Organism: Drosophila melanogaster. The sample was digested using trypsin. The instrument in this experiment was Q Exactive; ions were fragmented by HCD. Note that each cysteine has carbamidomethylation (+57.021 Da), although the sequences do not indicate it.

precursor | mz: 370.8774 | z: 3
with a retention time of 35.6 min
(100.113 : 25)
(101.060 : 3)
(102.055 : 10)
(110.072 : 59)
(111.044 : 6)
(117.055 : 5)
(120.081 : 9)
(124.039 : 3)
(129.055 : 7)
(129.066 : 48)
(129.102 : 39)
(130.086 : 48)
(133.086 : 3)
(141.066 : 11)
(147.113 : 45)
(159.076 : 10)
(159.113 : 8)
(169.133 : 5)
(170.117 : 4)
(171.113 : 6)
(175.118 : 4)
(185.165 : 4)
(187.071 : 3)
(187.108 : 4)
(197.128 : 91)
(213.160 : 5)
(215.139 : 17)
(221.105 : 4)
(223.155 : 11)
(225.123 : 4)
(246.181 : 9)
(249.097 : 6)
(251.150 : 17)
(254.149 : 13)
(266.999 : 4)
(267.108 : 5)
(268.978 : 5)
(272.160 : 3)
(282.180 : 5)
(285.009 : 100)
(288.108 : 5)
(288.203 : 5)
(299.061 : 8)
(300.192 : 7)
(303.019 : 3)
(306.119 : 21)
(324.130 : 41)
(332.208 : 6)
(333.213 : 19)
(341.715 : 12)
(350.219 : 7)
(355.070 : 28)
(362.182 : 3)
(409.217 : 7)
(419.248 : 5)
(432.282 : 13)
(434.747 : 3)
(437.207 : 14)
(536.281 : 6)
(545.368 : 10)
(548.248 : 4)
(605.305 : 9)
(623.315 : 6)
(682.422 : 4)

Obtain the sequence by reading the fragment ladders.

With m/z 370.8774 and charge 3+, the precursor has a neutral mass of 1109.610 Da.

The y series is read from the C-terminus and starts from water plus a proton (19.018):
y1 147.113: +128.095 = K
y2 246.181: +99.068 = V
y3 333.213: +87.032 = S
y4 432.282: +99.069 = V
y5 545.368: +113.086 = L/I
y6 682.422: +137.054 = H
Last y ion to MH+: 428.20 = a gap that this step does not resolve

So far the sequence reads <gap 428.20>HLVSVK, with masses in place of the unread parts. Leu and Ile weigh the same, so both are written L.

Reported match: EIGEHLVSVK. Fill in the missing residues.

Gap 428.20 -> EIGE (428.191)
The peptide's calculated mass is 1109.608 Da.

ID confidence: near certain, 99%
Matched peaks: Imm-H at 110.072; y1-NH3 at 130.086; y1 at 147.113; int(GEH) at 324.130; y1-H2O at 129.102; int(GEH-H2O) at 306.119; y3 at 333.213; a2 at 215.139; y4 at 432.282; y6 2+ at 341.715; y5 at 545.368; a1 at 102.055; y2 at 246.181; int(LVS) at 300.192; int(HLV) at 350.219; int(LVS-H2O) at 282.180; y6 at 682.422; b2-H2O at 225.123; b5-H2O at 548.248; y8 2+ at 434.747; a3 at 272.160